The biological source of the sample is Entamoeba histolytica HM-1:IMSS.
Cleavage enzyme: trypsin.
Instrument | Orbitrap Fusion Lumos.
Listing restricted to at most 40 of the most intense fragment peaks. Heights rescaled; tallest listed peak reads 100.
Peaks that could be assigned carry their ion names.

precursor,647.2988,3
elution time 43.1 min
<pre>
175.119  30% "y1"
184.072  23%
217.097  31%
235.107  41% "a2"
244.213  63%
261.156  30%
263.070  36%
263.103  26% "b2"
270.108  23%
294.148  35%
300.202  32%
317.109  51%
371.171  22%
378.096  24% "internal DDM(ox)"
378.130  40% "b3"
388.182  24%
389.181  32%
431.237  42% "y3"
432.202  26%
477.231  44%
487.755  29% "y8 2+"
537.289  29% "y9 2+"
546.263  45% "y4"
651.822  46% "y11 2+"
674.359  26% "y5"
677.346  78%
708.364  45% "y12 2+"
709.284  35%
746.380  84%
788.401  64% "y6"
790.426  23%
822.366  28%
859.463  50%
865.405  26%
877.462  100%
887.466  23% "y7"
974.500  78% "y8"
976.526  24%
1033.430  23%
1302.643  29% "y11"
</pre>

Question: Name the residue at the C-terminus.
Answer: It is arginine (R).

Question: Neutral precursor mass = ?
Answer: 1938.875 Da, from (m/z − 1.00728) × 3.

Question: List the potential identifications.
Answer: FDDM(ox)INDVSVNKDQQR 0.99

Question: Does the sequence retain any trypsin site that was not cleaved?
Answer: Cleavage was missed after K12, for a total of 1.